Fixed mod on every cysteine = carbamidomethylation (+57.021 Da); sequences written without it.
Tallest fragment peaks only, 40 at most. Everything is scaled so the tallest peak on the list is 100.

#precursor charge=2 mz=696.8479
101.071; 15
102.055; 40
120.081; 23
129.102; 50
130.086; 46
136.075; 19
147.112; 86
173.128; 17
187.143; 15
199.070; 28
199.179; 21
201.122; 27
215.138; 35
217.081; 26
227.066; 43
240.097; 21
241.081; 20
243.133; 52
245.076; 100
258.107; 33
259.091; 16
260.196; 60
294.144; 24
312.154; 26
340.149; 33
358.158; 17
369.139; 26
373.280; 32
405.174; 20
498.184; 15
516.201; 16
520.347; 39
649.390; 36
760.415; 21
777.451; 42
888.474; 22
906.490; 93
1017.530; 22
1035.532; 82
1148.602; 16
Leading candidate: EDLEEQEFIIK
Probability: 99%
PTMs: none; Elemental formula: C62H97N13O23; Monoisotopic mass: 1391.6820 Da; Error: -0.6 ppm; Share of listed intensity explained: 82%
Interpreted peaks:
101.071; 15 = Q immonium
102.055; 40 = a1+
120.081; 23 = F immonium
129.102; 50 = y1-H2O+
130.086; 46 = y1-NH3+
136.075; 19 = unknown
147.112; 86 = y1+
173.128; 17 = unknown
187.143; 15 = unknown
199.070; 28 = unknown
199.179; 21 = unknown
201.122; 27 = unknown
215.138; 35 = int LE-CO
217.081; 26 = a2+
227.066; 43 = b2-H2O+
240.097; 21 = int EQ-H2O
241.081; 20 = int EE-H2O
243.133; 52 = int LE
245.076; 100 = b2+
258.107; 33 = int EQ
259.091; 16 = int EE
260.196; 60 = y2+
294.144; 24 = unknown
312.154; 26 = unknown
340.149; 33 = b3-H2O+
358.158; 17 = b3+
369.139; 26 = unknown
373.280; 32 = y3+
405.174; 20 = int QEF
498.184; 15 = unknown
516.201; 16 = unknown
520.347; 39 = y4+
649.390; 36 = y5+
760.415; 21 = y6-NH3+
777.451; 42 = y6+
888.474; 22 = y7-H2O+
906.490; 93 = y7+
1017.530; 22 = y8-H2O+
1035.532; 82 = y8+
1148.602; 16 = unknown

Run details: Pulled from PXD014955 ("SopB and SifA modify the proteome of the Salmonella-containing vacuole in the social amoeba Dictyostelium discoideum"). Species in the dataset: Dictyostelium discoideum and Salmonella enterica subsp. enterica serovar Typhimurium str. 14028S. Sample conditions: fraction: gel slice 2. The digest was prepared with trypsin. Peptides were fragmented with HCD and the spectra were recorded on Q Exactive.